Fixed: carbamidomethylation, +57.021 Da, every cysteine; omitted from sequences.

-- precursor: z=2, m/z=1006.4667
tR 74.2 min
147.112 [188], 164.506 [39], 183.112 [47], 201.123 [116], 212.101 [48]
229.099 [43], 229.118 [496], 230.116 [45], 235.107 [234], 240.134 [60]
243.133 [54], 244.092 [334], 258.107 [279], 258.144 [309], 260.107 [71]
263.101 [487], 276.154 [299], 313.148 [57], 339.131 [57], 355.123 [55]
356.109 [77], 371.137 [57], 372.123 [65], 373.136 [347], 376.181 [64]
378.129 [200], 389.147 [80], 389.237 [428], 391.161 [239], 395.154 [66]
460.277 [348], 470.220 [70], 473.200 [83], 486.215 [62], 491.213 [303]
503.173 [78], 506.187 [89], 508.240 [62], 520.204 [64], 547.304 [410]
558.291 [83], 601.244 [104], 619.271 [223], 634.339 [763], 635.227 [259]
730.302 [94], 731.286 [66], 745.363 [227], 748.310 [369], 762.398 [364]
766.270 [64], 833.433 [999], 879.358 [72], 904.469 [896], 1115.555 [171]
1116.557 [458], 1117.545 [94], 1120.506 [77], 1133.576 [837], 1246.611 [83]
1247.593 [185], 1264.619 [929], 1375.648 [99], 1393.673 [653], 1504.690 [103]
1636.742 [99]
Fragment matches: 147.11: y1; 201.12: a2; 229.12: b2; 235.11: DF-CO internal; 243.13: LE internal; 244.09: DQ internal; 258.11: QE internal; 258.14: y2-H2O; 260.11: MQ internal; 263.10: DF internal; 276.15: y2; 355.12: DQE-H2O internal; 371.14: QEM-H2O internal; 373.14: DQE internal; 376.18: b3; 378.13: DFD internal; 389.15: QEM internal; 389.24: y3; 391.16: FDQ internal; 460.28: y4; 473.20: b4-H2O; 491.21: b4; 506.19: DFDQ internal; 520.20: FDQE internal; 547.30: y5; 558.29: y11-H2O^2; 619.27: b5; 634.34: y6; 730.30: b6-H2O; 731.29: b6-NH3; 745.36: y7-NH3; 748.31: b6; 762.40: y7; 833.43: y8; 879.36: b7; 904.47: y9; 1115.56: y11-H2O; 1116.56: y11-NH3; 1133.58: y11; 1246.61: y12-H2O; 1247.59: y12-NH3; 1264.62: y12; 1375.65: y13-H2O; 1393.67: y13; 1504.69: y14-NH3; 1636.74: y15
Assignment: LDFDQEMQTAAQSSALEK (confidence 99%)
Mods: none; Elemental formula: C84H134N22O33S; Precursor mass error: -0.8 ppm; Share of listed intensity explained: 90%; Bond coverage: 15 of 17; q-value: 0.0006; Source protein: Actin (PANT1444_LOCUS18605, A0A6T7U5C1); Organism: Phaeocystis antarctica; Precursor neutral mass: 2010.919 Da; Specificity: one end was not made by the enzyme

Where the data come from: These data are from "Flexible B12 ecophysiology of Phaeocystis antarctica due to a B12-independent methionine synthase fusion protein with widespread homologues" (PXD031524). Biological source: Phaeocystis antarctica. The proteins had been digested by trypsin. MS/MS acquired on Q Exactive.